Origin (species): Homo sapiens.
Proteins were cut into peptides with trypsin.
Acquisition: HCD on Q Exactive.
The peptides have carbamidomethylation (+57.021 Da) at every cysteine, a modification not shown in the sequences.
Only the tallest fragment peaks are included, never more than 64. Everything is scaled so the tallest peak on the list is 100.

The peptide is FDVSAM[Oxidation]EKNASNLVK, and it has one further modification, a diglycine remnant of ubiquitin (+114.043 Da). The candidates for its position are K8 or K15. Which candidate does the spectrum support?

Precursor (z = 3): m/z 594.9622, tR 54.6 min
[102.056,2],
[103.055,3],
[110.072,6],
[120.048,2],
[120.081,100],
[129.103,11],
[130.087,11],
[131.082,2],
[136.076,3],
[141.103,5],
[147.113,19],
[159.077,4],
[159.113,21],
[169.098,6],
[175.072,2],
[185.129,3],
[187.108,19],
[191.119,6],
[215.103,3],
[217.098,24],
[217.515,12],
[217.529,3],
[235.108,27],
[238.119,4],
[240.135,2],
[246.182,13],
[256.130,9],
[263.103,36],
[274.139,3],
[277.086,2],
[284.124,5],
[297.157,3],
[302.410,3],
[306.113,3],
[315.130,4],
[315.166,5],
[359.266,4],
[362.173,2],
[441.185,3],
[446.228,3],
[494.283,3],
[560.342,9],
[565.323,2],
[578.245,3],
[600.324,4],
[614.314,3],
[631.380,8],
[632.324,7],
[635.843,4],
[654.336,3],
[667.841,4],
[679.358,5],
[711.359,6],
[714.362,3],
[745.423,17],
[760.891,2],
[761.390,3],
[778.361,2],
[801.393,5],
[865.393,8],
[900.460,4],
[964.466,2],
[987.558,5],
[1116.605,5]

K8 accounts for y1+ at 147.113, y2+ at 246.182 and y5+ at 560.342, which K15 cannot do. The residue carrying it is K8: FDVSAM[Oxidation]EK[GG]NASNLVK.

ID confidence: very high, 99%
Fragment assignments: 102.056 -> imm E | 120.081 -> imm F | 129.103 -> y1-H2O+ | 130.087 -> y1-NH3+ | 131.082 -> internal SA-CO | 147.113 -> y1+ | 159.077 -> internal SA | 159.113 -> internal VS-CO | 169.098 -> internal VS-H2O | 187.108 -> internal VS | 215.103 -> internal DV | 235.108 -> a2+ | 246.182 -> y2+ | 263.103 -> b2+ | 277.086 -> internal M[Oxidation]E | 297.157 -> internal SNL-H2O | 306.113 -> internal SAM[Oxidation] | 315.166 -> internal SNL | 359.266 -> y3+ | 362.173 -> b3+ | 494.283 -> y8++ | 560.342 -> y5+ | 600.324 -> y10-CH4SO++ | 631.380 -> y6+ | 632.324 -> y10++ | 635.843 -> y11-CH4SO++ | 667.841 -> y11++ | 679.358 -> y12-CH4SO++ | 711.359 -> y12++ | 745.423 -> y7+ | 760.891 -> y13++ | 761.390 -> y13++ iso1 | 987.558 -> y8+ | 1116.605 -> y9+